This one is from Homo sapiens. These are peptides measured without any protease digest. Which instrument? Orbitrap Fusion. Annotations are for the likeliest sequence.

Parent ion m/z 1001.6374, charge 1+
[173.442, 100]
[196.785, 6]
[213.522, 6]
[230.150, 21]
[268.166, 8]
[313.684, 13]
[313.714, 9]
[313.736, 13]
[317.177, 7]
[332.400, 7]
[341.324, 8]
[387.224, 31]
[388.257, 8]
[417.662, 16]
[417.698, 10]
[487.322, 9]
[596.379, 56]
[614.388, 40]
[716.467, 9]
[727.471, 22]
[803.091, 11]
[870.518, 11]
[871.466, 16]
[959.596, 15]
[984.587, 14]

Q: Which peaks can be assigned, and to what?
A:
b4	387.224
y3	388.257
y4	487.322
b6-H2O	596.379
b6	614.388
y6	716.467
b7	727.471

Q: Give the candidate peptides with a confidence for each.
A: ATITKVLQK
How sure: 99%
Competing matches: n/a

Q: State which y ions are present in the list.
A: y3, y4 and y6.

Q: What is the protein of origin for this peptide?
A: 3'-5' exoribonuclease HELZ2 (HELZ2, Q9BYK8), residues 1561 to 1569.

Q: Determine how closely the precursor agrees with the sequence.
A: Compared with the calculated m/z (1001.6354), the error amounts to +2.0 ppm.